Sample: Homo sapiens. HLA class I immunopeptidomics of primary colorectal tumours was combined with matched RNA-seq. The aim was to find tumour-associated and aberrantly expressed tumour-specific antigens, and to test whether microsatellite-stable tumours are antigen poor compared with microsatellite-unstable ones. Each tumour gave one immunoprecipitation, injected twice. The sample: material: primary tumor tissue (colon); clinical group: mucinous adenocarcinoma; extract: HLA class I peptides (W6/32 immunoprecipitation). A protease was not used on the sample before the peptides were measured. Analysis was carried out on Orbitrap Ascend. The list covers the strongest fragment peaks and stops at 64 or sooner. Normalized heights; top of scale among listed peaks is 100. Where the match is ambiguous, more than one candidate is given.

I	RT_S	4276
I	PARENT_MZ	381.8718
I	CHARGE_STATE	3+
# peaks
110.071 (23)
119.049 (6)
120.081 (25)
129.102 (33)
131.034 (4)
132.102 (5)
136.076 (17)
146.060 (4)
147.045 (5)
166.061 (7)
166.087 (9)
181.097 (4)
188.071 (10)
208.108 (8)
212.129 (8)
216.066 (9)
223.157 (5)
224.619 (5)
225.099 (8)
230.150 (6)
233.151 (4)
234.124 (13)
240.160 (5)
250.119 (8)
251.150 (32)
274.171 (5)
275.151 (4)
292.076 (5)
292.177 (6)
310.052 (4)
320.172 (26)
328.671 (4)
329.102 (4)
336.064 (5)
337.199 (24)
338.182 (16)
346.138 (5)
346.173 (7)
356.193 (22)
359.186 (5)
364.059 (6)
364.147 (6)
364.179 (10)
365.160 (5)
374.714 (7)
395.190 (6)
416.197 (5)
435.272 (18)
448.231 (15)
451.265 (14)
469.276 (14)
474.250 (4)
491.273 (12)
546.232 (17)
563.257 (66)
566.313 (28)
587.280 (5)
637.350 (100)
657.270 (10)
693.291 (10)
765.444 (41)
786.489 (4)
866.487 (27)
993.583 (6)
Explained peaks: y1 +F 166.087; y3 +RL 435.272; y4 +M 566.313; y5 +A 637.350; y6 +K 765.444; y7 +T 866.487; y6-NH3++ 374.714; a2 250.119; int. AMR 359.186; Imm-F 120.081; Imm-Y 136.076
Shortlist:
  NYTKAMRLF - 99%
Calculated mass: 1142.5906 Da | Precursor mass error: +2.5 ppm | Explained intensity: 34% | Backbone bonds with an ion: 6 of 8 | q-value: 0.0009 | Protein: Acireductone dioxygenase (ADI1, Q9BV57) | Location: 141-149
Likely interfering peptide: RYQDIIHSI, 3+, precursor 382.21. Ions: y1 132.102; b2 320.172; y3 356.193; b3 448.231; y4 469.276; b4 563.257